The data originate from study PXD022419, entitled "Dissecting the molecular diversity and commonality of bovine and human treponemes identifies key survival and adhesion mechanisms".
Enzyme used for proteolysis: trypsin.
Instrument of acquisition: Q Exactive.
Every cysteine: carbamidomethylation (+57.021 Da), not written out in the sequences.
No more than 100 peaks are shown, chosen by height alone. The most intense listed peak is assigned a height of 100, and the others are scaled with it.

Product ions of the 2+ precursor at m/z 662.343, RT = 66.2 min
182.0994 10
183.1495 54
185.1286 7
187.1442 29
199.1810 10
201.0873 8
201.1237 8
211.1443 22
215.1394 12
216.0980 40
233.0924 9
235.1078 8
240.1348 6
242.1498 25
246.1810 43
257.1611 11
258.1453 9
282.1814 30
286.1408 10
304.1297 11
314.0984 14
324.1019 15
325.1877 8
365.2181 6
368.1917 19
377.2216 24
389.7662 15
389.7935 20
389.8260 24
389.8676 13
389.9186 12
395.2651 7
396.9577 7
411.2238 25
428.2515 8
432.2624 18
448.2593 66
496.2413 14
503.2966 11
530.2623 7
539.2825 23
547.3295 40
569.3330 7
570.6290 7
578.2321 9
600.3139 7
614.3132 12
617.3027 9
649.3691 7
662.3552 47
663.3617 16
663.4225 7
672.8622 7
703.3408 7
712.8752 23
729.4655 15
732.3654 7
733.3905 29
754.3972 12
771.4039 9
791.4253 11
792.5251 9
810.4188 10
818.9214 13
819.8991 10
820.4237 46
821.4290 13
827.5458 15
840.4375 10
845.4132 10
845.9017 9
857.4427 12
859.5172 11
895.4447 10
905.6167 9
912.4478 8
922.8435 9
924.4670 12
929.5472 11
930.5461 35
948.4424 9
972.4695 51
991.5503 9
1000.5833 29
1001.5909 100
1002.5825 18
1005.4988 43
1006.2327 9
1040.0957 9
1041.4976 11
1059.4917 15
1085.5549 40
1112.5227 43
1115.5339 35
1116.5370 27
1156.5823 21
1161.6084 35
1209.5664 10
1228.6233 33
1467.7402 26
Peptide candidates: {"YCAAELIAWVK": 0.90}
Modified residues: only the fixed ones
Molecular formula: C62H94N14O16S
Calculated monoisotopic mass: 1322.6693 Da
Share of listed intensity explained: 8%
Bonds covered: 6 of 10
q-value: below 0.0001
Source protein: DNA repair protein RadA (radA, A0A0B7GSC9)
Measured neutral mass: 1322.671 Da
Order taken from the database: Y1-C2, A4-E5, V10-K11
Fragment assignments: 246.18 y2, 324.10 b2, 432.26 y3, 503.30 y4, 729.47 y6, 929.55 y8, 1000.58 y9